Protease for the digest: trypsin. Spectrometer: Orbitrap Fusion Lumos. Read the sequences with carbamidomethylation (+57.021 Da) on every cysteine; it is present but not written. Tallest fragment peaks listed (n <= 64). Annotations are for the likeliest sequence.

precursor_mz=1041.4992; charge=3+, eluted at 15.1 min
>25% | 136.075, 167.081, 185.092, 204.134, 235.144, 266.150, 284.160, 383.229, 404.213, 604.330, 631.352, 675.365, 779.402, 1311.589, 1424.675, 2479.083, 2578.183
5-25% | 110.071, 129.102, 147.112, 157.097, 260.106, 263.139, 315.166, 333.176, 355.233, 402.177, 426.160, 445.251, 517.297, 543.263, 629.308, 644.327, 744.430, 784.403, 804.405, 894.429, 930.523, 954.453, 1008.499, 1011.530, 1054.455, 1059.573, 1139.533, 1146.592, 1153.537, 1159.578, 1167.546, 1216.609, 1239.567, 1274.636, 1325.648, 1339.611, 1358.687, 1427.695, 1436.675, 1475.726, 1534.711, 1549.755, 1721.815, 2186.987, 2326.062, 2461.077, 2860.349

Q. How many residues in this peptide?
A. 28 residues long.

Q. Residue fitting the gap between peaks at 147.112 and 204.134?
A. The gap is 57.022, which matches glycine (G), residue mass 57.021.

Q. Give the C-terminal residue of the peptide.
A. K (lysine).

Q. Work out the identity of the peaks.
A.
147.11 y1 +K
204.13 y2 +G
333.18 y3 +E
404.21 y4 +A
517.30 y5 +I
604.33 y6 +S
675.37 y7 +A
804.41 y8 +E
1008.50 y10 +GF
1139.53 y11 +M
1311.59 y13 +GD
1424.68 y14 +I
1239.57 y22 2+
2860.35 y26
263.14 b2 +YV
129.10 y1-H2O
315.17 y3-H2O
1534.71 y15-H2O
2186.99 y20-H2O
2461.08 y22-NH3
235.14 a2
157.10 PS-CO internal
167.08 PS-H2O internal
185.09 PS internal
260.11 VC internal
266.15 VPS-H2O internal
284.16 VPS internal
383.23 VPSV internal
402.18 CLQ internal
110.07 H immonium
136.08 Y immonium

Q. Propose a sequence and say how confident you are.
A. YVPSVVCLQQVCHQIGDMGFEASIAEGK
Confidence: very strong, 99%
Other candidates: -

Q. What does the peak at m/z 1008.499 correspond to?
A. That's y10 at m/z 1008.499, in other words the last 10 residues (GFEASIAEGK), charge 1+.

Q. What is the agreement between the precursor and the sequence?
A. Taking 1041.4963 as the calculated m/z, the error equals +2.8 ppm.

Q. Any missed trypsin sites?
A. Zero missed sites.